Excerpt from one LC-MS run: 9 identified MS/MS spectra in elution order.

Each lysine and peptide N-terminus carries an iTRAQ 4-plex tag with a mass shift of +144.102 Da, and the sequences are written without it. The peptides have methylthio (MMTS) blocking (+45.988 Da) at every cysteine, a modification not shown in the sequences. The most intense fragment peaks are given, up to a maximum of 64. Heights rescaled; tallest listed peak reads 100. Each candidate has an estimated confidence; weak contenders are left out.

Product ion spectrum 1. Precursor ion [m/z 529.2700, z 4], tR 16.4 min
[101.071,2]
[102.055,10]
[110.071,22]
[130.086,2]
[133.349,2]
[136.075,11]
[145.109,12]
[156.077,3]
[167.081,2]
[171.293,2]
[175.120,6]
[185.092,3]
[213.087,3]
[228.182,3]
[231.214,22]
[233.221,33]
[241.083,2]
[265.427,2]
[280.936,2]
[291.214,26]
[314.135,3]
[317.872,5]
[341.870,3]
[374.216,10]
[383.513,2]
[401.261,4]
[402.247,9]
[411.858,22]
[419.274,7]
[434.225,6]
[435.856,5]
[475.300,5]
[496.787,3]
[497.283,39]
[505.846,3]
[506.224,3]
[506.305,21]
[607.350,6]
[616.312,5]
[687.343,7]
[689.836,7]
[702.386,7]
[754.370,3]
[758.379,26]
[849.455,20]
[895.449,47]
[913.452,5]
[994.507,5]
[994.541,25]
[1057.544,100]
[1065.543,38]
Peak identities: [(291.21, "y1"), (419.27, "y2"), (506.31, "y3"), (607.35, "y4"), (374.22, "b3"), (687.34, "b6"), (758.38, "b7"), (994.51, "b9"), (1065.54, "b10"), (689.84, "b13^2"), (401.26, "y2-H2O"), (402.25, "y2-NH3"), (616.31, "b12-H2O^2"), (314.14, "internal PSE"), (101.07, "immonium Q"), (102.06, "immonium E"), (110.07, "immonium H"), (145.11, "tag ion")]
Ranking:
1) SAAPSEAHVAPSEETSQK, 0.99
PTMs: only the fixed ones | Explained intensity: 35%

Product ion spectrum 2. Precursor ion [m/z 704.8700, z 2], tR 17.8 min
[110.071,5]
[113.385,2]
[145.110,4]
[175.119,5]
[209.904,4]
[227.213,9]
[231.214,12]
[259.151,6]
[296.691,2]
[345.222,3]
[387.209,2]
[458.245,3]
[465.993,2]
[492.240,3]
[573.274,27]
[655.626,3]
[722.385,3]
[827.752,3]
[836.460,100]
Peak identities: [(175.12, "y1"), (345.22, "y3"), (836.46, "y8"), (259.15, "b1"), (387.21, "b2"), (458.25, "b3"), (573.27, "b4"), (722.39, "y7-NH3"), (492.24, "internal PPPAE"), (145.11, "tag ion")]
Ranking:
1) NQADPPPAEGLR, 0.99
PTMs: only the fixed ones | Explained intensity: 79% | Taxon: Triticum aestivum

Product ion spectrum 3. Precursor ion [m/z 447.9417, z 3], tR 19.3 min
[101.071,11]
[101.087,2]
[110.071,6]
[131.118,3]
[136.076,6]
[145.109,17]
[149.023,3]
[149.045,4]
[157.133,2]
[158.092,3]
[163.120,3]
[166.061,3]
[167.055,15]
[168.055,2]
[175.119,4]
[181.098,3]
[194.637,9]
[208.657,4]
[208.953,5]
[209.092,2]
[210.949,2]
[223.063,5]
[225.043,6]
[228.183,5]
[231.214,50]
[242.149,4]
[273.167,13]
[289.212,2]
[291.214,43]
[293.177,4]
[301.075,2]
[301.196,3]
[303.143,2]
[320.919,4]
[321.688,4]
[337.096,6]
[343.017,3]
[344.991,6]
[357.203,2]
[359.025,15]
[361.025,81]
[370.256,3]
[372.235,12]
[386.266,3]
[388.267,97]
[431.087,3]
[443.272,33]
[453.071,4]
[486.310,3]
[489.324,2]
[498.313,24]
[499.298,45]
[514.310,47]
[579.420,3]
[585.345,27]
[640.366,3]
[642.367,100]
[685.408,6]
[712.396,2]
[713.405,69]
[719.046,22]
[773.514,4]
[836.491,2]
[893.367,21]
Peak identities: [(291.21, "y1"), (388.27, "y2"), (194.64, "y2^2"), (273.17, "b1"), (372.24, "b2"), (443.27, "b3"), (514.31, "b4"), (585.35, "b5"), (642.37, "b6"), (713.41, "b7"), (370.26, "y2-H2O"), (498.31, "y3-H2O"), (499.30, "y3-NH3"), (486.31, "a4"), (685.41, "a7"), (242.15, "internal IQ"), (101.07, "immonium Q"), (145.11, "tag ion")]
Ranking:
1) QVAAAGAIQPK, 0.99
PTMs: only the fixed ones | Explained intensity: 62%

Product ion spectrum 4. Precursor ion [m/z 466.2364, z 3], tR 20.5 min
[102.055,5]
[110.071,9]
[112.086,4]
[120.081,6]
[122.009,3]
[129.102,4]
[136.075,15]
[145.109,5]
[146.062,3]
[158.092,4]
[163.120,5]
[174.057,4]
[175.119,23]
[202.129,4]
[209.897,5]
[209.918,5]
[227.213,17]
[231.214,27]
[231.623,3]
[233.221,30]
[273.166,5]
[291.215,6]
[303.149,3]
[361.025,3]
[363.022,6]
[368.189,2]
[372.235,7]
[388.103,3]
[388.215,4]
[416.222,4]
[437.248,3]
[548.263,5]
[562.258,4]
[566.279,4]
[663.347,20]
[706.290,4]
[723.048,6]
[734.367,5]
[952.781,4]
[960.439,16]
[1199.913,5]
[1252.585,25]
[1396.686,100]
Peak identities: [(175.12, "y1"), (437.25, "y3"), (663.35, "y5"), (202.13, "b1"), (273.17, "b2"), (372.24, "b3"), (960.44, "b8"), (562.26, "b9^2"), (158.09, "y1-NH3"), (1396.69, "p"), (102.06, "immonium E"), (112.09, "immonium R-NH3"), (136.08, "immonium Y"), (145.11, "tag ion")]
Ranking:
1) GAVCGRPEYVR, 0.99
PTMs: only the fixed ones | Explained intensity: 51%

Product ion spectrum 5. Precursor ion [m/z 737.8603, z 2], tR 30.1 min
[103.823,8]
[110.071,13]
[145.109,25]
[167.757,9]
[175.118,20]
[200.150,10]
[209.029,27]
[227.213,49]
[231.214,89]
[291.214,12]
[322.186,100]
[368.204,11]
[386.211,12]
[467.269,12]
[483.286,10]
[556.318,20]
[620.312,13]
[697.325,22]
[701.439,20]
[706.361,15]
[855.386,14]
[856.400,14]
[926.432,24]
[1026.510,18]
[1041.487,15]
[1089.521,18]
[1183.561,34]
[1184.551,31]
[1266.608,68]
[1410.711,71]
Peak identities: [(175.12, "y1"), (322.19, "y2"), (697.33, "y5"), (855.39, "y7"), (926.43, "y8"), (1183.56, "y11"), (620.31, "b5"), (386.21, "b3-CH4SO"), (556.32, "b5-CH4SO"), (1089.52, "b10-CH4SO"), (145.11, "tag ion")]
Ranking:
1) M(+15.99)ASVAGTPYDFR, 0.99
PTMs: oxidation on M1 | Explained intensity: 38%

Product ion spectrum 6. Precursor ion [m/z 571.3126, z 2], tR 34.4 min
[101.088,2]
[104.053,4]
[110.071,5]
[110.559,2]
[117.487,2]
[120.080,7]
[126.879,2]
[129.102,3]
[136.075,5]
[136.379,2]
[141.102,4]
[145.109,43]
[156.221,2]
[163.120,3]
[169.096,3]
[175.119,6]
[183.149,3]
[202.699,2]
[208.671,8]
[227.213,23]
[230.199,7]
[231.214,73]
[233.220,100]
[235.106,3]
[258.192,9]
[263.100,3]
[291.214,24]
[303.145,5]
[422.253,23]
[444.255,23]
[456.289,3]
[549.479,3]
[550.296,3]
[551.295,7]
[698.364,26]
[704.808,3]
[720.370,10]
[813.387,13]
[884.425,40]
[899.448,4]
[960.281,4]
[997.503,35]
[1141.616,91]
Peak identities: [(291.21, "y1"), (422.25, "y2"), (551.30, "y3"), (698.36, "y4"), (813.39, "y5"), (884.43, "y6"), (258.19, "b1"), (444.26, "b3"), (720.37, "b5"), (230.20, "a1"), (1141.62, "p"), (104.05, "immonium M"), (120.08, "immonium F"), (145.11, "tag ion")]
Ranking:
1) IADFEMK, 0.99
PTMs: only the fixed ones | Explained intensity: 51%

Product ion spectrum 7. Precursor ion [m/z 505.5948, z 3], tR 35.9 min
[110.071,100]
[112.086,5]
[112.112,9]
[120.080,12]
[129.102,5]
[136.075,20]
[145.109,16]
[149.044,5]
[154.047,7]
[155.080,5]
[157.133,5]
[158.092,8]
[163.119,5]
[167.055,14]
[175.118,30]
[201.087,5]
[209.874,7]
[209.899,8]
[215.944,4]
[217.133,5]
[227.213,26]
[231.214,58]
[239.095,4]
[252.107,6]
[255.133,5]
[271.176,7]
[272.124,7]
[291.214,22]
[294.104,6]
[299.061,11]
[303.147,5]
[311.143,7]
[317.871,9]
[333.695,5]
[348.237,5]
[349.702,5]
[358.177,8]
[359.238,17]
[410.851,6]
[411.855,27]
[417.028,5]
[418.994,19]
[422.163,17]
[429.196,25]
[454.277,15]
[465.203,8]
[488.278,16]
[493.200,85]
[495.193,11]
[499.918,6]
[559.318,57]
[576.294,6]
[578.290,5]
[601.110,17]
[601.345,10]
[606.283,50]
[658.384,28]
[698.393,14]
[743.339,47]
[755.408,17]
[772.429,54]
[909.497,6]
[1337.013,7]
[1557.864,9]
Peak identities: [(175.12, "y1"), (359.24, "y3"), (488.28, "y4"), (559.32, "y5"), (658.38, "y6"), (772.43, "y7"), (909.50, "y8"), (294.10, "b1"), (422.16, "b2"), (493.20, "b3"), (606.28, "b4"), (743.34, "b5"), (429.20, "b6^2"), (158.09, "y1-NH3"), (271.18, "y2-NH3"), (755.41, "y7-NH3"), (465.20, "a3"), (578.29, "a4"), (499.92, "p-NH3^3"), (201.09, "internal AE"), (252.11, "internal HN"), (272.12, "internal AEA"), (110.07, "immonium H"), (112.09, "immonium R-NH3"), (145.11, "tag ion")]
Ranking:
1) CQAIHNVAEAIR, 0.99
PTMs: only the fixed ones | Explained intensity: 60%

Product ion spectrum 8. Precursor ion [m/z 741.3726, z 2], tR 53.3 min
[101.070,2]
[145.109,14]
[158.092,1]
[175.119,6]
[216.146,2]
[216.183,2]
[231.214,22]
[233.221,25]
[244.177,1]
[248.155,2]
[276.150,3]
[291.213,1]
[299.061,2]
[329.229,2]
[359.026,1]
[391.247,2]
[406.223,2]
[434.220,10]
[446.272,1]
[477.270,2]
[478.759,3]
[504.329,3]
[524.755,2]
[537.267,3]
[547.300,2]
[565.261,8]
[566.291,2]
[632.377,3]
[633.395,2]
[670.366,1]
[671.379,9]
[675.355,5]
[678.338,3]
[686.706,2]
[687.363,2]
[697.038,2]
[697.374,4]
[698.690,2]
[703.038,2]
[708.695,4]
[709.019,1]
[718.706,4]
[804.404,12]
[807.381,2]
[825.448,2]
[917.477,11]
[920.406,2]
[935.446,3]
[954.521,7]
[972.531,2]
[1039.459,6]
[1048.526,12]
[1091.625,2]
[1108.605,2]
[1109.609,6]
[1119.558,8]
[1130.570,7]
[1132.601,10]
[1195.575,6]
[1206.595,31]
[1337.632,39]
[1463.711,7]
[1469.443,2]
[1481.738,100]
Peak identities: [(175.12, "y1"), (547.30, "y4"), (675.36, "y5"), (804.40, "y6"), (917.48, "y7"), (1119.56, "y9"), (1206.60, "y10"), (276.15, "b1"), (434.22, "b3"), (565.26, "b4"), (678.34, "b5"), (807.38, "b6"), (935.45, "b7"), (1048.53, "b8"), (158.09, "y1-NH3"), (248.16, "a1"), (406.22, "a3"), (537.27, "a4"), (1481.74, "p"), (101.07, "immonium Q"), (145.11, "tag ion")]
Ranking:
1) MSAMIEQLQMR, 0.99
PTMs: only the fixed ones | Explained intensity: 53%

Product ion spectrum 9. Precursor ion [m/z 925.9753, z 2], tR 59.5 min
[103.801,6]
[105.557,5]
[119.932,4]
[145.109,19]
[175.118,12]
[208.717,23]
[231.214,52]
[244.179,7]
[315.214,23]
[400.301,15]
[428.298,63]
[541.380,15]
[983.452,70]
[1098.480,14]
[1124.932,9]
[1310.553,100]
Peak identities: [(175.12, "y1"), (983.45, "y9"), (1098.48, "y10"), (1310.55, "y12"), (244.18, "b1"), (315.21, "b2"), (428.30, "b3"), (541.38, "b4"), (400.30, "a3"), (145.11, "tag ion")]
Ranking:
1) VALLPDDGPTGAYFDR, 0.90
PTMs: only the fixed ones | Explained intensity: 78%

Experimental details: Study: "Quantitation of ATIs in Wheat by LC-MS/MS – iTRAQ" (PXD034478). Species listed for the study: Triticum aestivum and Triticum turgidum subsp. durum. Sample details: material: wholemeal flour (grain); extract: total extractable protein (50% 1-propanol, Tris-HCl, DTT), tryptic peptides; itraq mix: control cultivar (114, 116) and ATI-silenced line (115, 117). The digest was prepared with trypsin. The peptides were measured on Q Exactive HF.